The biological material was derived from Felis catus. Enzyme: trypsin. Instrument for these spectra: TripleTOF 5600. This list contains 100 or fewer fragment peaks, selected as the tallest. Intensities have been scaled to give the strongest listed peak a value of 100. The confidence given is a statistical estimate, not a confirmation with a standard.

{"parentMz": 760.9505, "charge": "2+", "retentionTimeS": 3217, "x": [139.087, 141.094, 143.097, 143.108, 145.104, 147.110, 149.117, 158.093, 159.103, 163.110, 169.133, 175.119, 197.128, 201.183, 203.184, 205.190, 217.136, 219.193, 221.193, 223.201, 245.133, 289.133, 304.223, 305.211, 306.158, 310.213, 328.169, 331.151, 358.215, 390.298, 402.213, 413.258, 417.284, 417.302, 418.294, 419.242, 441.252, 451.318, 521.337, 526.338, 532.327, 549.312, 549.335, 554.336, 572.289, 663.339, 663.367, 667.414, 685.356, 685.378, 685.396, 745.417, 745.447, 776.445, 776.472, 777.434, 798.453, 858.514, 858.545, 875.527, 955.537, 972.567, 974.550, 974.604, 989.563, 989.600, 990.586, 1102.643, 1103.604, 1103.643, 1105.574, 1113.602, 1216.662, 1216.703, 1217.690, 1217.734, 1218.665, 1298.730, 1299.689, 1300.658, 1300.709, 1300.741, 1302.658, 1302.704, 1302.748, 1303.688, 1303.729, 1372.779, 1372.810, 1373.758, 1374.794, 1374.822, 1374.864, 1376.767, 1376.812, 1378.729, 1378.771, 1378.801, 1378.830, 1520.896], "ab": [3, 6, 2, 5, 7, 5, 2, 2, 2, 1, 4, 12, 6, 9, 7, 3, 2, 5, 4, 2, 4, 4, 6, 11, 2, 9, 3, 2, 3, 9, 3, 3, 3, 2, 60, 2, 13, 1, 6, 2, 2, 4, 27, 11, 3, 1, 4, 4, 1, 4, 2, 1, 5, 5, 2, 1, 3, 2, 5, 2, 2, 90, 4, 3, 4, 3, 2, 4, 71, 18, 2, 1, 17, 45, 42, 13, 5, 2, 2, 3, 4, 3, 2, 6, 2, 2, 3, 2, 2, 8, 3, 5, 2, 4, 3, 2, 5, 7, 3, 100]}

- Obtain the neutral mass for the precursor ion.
  1519.886 Da. Working: subtract the proton mass 1.00728 from the m/z, then multiply by 2.

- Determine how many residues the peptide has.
  Number of residues: 10.

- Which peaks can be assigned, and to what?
  1520.896 is parent | 972.567 is y8 | 1103.604 is y9 | 418.294 is b1 | 549.335 is b2 | 441.252 is internal-MPVI | 175.119 is y1 | 554.336 is internal-PVIMI | 305.211 is whole tag | 310.213 is internal-PVI | 390.298 is a1 | 521.337 is a2 | 745.447 is b4 | 858.545 is b5 | 776.445 is y6 | 663.367 is y5 | 289.133 is y2-17 | 667.414 is internal-PVIMII | 328.169 is internal-MPV | 358.215 is internal-IMI | 402.213 is y3-17 | 306.158 is y2 | 532.327 is y4 | 875.527 is y7 | 419.242 is y3 | 955.537 is y8-17 | 158.093 is y1-17

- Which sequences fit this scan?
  {"[iTRAQ8plex]-LMPVIMIIMR": "near certain, 99%"}

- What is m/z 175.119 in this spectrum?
  mz=175.119; ion=y1; description=the last residue (R), charge 1+

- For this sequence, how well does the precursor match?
  Referenced to the computed m/z of 760.9552, the error is -6.2 ppm.

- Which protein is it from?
  glutamine--fructose-6-phosphate transaminase (isomerizing) (GFPT1, A0ABI7ZBA2), residues 614 to 623.